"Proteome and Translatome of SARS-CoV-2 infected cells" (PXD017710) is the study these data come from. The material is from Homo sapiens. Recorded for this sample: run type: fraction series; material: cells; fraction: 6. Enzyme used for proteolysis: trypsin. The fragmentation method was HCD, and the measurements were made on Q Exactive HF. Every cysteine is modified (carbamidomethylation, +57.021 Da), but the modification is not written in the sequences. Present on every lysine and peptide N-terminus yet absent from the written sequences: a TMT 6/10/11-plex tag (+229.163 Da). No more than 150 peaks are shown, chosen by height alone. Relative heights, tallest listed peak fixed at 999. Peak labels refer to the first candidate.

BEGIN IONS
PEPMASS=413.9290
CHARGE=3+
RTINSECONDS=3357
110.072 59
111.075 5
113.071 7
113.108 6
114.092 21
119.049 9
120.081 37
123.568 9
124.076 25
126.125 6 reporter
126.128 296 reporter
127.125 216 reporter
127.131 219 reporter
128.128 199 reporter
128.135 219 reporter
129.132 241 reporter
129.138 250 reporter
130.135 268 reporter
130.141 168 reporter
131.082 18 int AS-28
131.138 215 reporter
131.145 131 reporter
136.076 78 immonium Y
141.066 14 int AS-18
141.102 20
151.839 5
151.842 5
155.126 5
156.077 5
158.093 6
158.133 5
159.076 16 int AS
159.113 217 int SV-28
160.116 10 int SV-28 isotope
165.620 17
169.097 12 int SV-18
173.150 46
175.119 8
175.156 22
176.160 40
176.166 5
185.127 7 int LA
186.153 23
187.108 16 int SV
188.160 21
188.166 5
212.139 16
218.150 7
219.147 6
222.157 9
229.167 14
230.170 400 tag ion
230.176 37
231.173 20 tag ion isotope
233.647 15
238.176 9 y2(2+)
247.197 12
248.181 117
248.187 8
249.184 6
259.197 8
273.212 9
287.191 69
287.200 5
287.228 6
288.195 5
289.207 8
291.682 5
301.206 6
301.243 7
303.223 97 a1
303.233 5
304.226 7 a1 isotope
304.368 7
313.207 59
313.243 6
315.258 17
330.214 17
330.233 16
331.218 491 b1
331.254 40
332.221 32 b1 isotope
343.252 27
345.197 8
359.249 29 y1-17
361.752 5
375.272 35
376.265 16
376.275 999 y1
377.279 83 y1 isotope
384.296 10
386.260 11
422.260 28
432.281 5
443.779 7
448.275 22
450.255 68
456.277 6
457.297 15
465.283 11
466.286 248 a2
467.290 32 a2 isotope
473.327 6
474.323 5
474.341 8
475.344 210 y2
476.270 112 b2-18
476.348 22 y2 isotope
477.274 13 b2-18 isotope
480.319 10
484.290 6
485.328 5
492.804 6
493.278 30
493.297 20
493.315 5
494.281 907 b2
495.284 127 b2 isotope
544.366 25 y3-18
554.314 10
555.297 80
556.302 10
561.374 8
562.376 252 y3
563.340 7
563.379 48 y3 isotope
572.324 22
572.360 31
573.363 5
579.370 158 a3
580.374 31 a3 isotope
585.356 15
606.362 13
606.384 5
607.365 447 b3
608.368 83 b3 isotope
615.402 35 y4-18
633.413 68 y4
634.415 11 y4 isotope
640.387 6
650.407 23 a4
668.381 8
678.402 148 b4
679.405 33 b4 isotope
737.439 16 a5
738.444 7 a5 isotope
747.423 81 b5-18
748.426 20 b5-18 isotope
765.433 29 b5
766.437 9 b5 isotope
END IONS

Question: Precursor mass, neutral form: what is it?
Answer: 1238.765 Da, calculated as (m/z − 1.00728) × 3.

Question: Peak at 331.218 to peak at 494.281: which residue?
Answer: The gap amounts to 163.063; the matching residue is tyrosine (Y) at residue mass 163.063.

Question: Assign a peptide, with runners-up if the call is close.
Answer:
* TYLASVK (99%)

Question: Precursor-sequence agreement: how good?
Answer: Expected m/z 413.9286; deviation +0.9 ppm.

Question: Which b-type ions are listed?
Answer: b1, b2, b3, b4 and b5.